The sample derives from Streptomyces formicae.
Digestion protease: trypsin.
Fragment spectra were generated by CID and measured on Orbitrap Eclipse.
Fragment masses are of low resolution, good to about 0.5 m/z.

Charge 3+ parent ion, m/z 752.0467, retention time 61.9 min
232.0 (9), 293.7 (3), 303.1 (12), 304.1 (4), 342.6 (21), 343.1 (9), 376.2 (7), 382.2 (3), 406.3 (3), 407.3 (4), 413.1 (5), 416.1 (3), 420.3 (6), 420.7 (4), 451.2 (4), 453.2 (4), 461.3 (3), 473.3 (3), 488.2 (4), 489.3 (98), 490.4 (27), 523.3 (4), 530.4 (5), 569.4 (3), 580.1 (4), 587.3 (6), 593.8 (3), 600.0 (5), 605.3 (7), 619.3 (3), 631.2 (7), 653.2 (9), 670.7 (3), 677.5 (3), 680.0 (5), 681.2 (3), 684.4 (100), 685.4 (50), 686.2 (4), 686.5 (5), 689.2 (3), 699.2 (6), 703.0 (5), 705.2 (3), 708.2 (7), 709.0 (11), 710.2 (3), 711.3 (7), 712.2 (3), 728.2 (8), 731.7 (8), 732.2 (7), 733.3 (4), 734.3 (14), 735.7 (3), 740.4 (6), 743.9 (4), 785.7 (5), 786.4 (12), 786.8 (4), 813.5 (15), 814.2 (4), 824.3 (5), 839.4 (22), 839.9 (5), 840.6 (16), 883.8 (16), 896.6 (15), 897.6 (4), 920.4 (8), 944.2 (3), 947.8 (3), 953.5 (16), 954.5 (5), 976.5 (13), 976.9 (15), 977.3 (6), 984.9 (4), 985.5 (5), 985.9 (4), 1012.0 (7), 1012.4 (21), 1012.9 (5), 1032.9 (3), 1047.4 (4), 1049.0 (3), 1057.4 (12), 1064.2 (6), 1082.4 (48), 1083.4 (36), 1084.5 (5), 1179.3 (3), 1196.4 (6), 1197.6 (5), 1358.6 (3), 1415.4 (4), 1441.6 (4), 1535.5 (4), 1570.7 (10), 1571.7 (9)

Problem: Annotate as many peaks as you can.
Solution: 232.0 [y2], 303.1 [y3], 416.1 [y4], 473.3 [y5], 530.4 [y6], 587.3 [y7], 684.4 [y8], 342.6 [y8++], 813.5 [y9], 1057.4 [y11], 593.8 [y12++], 1358.6 [y14], 883.8 [y19++], 376.2 [b1], 489.3 [b2], 740.4 [b5], 839.4 [b6], 896.6 [b7], 953.5 [b8], 1441.6 [b12], 1570.7 [b13], 976.9 [b18++], 1012.4 [b19++], 461.3 [a2], 786.4 [y17++ or b13++], 490.4 [b2 iso1], 685.4 [y8 iso1], 897.6 [b7 iso1], 954.5 [b8 iso1]

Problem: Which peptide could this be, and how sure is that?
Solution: (+304.21)-ALPPGVGGDEDEEPGGGIAGR
Posterior probability: 0.99

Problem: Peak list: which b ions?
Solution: b1, b2, b5, b6, b7, b8, b12, b13, b18 and b19.

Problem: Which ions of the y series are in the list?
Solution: y2, y3, y4, y5, y6, y7, y8, y9, y11, y12, y14 and y19.

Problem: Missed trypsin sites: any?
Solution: Missed cleavages: none.

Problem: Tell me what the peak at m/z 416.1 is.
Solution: Peak at m/z 416.1, assigned y4: the last 4 residues (IAGR), charge 1+.